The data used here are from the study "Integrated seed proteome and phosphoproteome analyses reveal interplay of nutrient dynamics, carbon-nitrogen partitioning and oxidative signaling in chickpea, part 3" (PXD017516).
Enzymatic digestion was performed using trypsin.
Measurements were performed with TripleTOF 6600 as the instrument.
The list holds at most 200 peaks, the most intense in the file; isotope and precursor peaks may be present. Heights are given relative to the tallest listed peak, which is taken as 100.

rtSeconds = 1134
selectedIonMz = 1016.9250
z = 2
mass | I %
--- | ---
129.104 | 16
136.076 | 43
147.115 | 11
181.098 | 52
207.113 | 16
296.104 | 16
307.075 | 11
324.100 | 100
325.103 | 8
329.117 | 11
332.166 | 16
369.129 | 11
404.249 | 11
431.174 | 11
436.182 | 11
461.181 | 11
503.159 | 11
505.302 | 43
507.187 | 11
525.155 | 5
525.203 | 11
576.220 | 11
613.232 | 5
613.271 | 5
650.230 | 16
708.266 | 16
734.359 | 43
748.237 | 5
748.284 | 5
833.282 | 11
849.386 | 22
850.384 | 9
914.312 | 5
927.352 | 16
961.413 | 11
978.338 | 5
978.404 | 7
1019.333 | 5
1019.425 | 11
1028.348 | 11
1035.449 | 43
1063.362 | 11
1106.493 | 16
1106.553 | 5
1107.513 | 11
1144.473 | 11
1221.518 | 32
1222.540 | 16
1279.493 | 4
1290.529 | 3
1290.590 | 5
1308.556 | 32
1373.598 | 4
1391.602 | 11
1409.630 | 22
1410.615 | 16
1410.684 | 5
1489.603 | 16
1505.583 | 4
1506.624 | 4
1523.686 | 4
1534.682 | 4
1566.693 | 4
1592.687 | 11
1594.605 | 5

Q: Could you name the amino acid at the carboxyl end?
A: K = lysine.

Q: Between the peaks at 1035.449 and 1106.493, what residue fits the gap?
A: The distance between the peaks is 71.044, which fits the residue mass of alanine (A), 71.037.

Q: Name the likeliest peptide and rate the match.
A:
* YC(+57.02)VSNTSDAGEDNDTGTVK, probability 0.99

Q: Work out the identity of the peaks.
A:
136.076,imm Y
147.115,y_1
296.104,a_2
324.100,b_2
325.103,b_2 isotope
404.249,y_4
461.181,C(+57.02)VSN internal
505.302,y_5
708.266,b_6-NH3
734.359,y_7
849.386,y_8
850.384,y_8 isotope
927.352,b_8
961.413,y_9-NH3
1035.449,y_10
1106.493,y_11
1221.518,y_12
1290.529,y_13-H2O
1308.556,y_13
1391.602,y_14-H2O
1409.630,y_14
1506.624,y_15-NH3
1592.687,y_16-H2O